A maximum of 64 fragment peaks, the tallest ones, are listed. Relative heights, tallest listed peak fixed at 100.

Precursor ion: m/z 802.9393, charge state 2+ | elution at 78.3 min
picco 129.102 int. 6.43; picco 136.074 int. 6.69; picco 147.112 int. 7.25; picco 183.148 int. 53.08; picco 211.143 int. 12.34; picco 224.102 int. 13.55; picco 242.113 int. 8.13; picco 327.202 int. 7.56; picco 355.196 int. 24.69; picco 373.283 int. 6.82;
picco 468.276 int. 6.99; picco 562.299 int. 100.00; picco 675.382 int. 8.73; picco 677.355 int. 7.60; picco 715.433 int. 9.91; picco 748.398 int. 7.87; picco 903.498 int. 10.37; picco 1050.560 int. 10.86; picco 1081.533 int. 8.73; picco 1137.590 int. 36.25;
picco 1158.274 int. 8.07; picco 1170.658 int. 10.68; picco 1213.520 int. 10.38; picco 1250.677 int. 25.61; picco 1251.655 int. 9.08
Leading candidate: GSPILSFDILPGFNK
Confidence: 99%
Molecular formula: C76H117N17O21
Calculated monoisotopic mass: 1603.8610 Da
Error: +1.9 ppm
Intensity explained: 79%
Source protein: Centromere DNA-binding protein complex CBF3 subunit A (CBF2, P32504)
Protein positions: 508-522
Precursor neutral mass: 1603.864 Da
Order not fixed by the main ion series: G1-P3, D8-I9, P11-N14
Fragment ions: 129.102 y1-H2O, 147.112 y1, 183.148 int(PI-CO), 211.143 int(PI), 224.102 b3-H2O, 242.113 b3, 327.202 a4, 355.196 b4, 468.276 b5, 562.299 y5, 675.382 y6, 903.498 y8, 1050.560 y9, 1137.590 y10, 1250.677 y11

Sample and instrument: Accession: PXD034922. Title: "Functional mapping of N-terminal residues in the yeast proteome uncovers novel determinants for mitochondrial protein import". Sample origin: Saccharomyces cerevisiae. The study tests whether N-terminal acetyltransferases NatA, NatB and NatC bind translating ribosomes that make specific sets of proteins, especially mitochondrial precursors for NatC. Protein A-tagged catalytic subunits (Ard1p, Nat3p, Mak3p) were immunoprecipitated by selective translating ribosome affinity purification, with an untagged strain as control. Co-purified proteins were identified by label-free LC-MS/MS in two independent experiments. Recorded for this sample: strain: BY4741; material: cells; genotype: NAT3-protein A tagged; treatment: bait Nat3p (NatB); extract: IgG affinity purification of translating ribosomes (sel-TRAP). The peptides come from proteins digested with trypsin. For these measurements the instrument was Q Exactive and fragmentation was done by HCD.